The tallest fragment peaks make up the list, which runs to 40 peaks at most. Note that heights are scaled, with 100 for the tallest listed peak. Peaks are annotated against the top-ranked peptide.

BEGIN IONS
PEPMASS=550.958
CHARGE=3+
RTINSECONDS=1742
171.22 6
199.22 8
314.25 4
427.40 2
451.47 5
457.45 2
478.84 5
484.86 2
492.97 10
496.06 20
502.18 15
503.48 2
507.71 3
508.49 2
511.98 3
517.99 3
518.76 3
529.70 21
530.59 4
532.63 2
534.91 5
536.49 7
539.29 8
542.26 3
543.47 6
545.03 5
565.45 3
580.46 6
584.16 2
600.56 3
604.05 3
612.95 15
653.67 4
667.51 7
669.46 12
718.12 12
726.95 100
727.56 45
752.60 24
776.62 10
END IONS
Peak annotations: 580.46: y2 +K[+304.2071]E, 667.51: y3 +S, 539.29: y7 2+, 612.95: y8 2+ +M[+15.9949], 669.46: y9 2+ +L, 726.95: y10 2+ +D, 776.62: y11 2+ +V, 199.22: b2 +VV, 314.25: b3 +D, 427.40: b4 +L, 492.97: b9 2+, 536.49: b10 2+ +S, 752.60: b11 2+ +K[+304.2071], 502.18: b11 3+, 718.12: y10-H2O 2+, 171.22: a2
Likeliest peptide: VVDLM[+15.9949]AHMASK[+304.2071]E - likely; or VVDLMAHM[+15.9949]ASK[+304.2071]E - unlikely
Localization is not certain.
Species: Homo sapiens
Precursor neutral mass: 1649.852 Da

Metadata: Derived from Homo sapiens. Experimental condition: strain: Ramos; material: cells. Protease used: trypsin. Fragmentation = CID. Low-resolution MS/MS; allow 0.5 m/z on fragment masses.